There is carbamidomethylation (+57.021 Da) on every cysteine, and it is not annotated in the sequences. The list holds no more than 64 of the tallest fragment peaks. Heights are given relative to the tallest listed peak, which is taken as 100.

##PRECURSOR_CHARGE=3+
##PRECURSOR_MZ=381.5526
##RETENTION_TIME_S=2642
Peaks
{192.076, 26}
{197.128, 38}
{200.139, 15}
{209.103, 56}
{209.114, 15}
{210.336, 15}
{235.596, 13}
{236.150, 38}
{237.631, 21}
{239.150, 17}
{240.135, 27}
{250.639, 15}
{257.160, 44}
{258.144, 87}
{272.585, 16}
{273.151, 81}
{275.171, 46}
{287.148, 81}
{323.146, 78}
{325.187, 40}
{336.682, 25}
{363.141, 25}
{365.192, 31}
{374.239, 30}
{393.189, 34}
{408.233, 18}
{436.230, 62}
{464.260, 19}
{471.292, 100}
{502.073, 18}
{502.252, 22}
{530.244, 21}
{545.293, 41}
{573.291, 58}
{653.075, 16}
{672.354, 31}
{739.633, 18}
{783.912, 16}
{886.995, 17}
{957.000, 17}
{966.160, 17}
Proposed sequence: AHNIHVPVQK
Confidence in the match: near certain, 99%
Theoretical neutral mass: 1141.6356 Da
Matched intensity: 67%
Source protein: NADH dehydrogenase [ubiquinone] iron-sulfur protein 4, mitochondrial (CTHT_0039340, G0S3Y7)
Neutral mass: 1141.636 Da
Stretches of unproven order: A1-H2, Q9-K10
Peak labels:
197.128,int VP
209.103,b2
236.150,y4(2+)
257.160,y2-H2O
258.144,y2-NH3
275.171,y2
287.148,b5(2+)
323.146,b3
325.187,int PVQ
336.682,b6(2+)
365.192,int HNI
374.239,y3
408.233,a4
436.230,b4
464.260,int NIHV
471.292,y4
502.252,int HNIH
545.293,a5
573.291,b5
672.354,b6

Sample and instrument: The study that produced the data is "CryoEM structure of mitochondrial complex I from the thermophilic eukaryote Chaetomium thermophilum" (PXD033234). The sample originates from Thermochaetoides thermophila. Conditions of this sample: material: purified mitochondrial complex I. The enzyme used for digestion was trypsin. Tandem mass spectra were obtained on Orbitrap Fusion Lumos by means of HCD fragmentation.